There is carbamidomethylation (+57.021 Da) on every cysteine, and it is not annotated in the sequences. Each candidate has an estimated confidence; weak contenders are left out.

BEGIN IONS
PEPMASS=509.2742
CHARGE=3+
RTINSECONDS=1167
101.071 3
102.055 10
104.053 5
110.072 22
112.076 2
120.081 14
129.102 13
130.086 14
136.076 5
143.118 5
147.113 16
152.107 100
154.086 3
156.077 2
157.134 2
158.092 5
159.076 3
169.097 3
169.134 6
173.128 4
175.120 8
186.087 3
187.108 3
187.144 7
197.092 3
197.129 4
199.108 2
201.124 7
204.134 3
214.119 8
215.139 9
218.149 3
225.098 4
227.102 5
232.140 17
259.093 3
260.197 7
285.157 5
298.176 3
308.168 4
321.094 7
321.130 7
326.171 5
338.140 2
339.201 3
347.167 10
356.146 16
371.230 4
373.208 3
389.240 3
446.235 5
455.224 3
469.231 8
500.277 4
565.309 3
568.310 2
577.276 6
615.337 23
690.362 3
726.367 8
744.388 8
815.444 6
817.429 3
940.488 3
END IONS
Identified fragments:
  102.055 imm E
  129.102 y(1)-18
  130.086 y(1)-17
  147.113 y(1)
  197.092 b(2)-17
  214.119 b(2)
  260.197 y(2)
  285.157 b(3)
  308.168 y(5)^2+
  356.146 internal EPE
  371.230 y(3)-18
  373.208 internal ASTL
  389.240 y(3)
  455.224 b(5)-18
  469.231 internal PEEI
  500.277 y(4)-18
  568.310 b(6)-18
  615.337 y(5)
  690.362 b(12)^2+
  726.367 y(6)-18
  744.388 y(6)
  940.488 y(7)
Putative peptide: VNASTLK[Crotonyl]EPEEIK (99%)
PTMs: crotonylation on K7
Calculated mass: 1524.8035 Da
Precursor error: -1.8 ppm
Explained intensity: 34%
Bond coverage: 8 of 12
Protein match: Glycine--tRNA ligase beta subunit (glyS, P67031)
Residues: 601-613
Observed mass: 1524.801 Da
Order not shown by the fragments: V1-N2, S4-L6, P9-E10

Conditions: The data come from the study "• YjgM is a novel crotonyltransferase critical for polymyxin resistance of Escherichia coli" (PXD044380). The analysed material came from Escherichia coli. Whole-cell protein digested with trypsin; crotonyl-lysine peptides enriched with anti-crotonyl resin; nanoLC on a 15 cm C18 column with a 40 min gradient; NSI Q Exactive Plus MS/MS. Recorded for this sample: material: whole-cell protein; genotype: wild type; extract: crotonyl-lysine peptide enrichment. Digestion protease: trypsin. Precursor fragmentation: HCD.